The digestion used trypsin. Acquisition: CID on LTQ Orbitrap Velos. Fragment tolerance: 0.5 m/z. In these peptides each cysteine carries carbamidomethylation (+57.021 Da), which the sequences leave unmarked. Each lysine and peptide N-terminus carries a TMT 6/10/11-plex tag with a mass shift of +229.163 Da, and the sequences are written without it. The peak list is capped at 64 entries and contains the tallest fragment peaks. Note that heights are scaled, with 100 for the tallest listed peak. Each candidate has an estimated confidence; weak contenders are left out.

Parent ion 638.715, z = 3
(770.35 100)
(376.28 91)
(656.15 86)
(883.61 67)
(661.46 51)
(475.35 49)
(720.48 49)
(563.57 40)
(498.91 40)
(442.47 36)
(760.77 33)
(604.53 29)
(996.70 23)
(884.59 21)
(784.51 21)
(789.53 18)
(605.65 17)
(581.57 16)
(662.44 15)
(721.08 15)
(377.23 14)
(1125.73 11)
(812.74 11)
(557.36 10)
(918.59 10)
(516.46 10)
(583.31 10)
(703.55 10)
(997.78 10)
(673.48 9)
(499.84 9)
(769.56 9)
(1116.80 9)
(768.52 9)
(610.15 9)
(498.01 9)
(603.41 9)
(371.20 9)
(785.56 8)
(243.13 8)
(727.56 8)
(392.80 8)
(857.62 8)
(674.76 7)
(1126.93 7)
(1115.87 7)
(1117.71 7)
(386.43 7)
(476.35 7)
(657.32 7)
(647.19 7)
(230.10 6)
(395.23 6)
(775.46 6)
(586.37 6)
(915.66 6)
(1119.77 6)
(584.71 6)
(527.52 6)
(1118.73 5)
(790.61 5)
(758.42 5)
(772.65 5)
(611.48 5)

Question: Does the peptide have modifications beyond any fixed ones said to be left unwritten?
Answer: No, there is none to report.

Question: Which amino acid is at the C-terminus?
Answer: K = lysine.

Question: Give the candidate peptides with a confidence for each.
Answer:
1. ALLEAGVLEQGEVK, 0.99

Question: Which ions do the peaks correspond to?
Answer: y1 376.28, y1 iso1 377.23, a2 386.43, b6^2 392.80, y5^2 395.23, b7^2 442.47, y2 475.35, y2 iso1 476.35, b8^2 498.91, y7^2 516.46, b3 527.52, b9^2 563.57, y3 604.53, b11^2 656.15, y4 661.46, y4 iso1 662.44, b12^2 720.48, b5 727.56, b13^2 770.35, b6 784.51, b6 iso1 785.56, y5 789.53, y5 iso1 790.61, b7 883.61, b7 iso1 884.59, y6 918.59, b8 996.70, b8 iso1 997.78, b9 1125.73, b9 iso1 1126.93

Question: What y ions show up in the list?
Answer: y1, y2, y3, y4, y5, y6 and y7.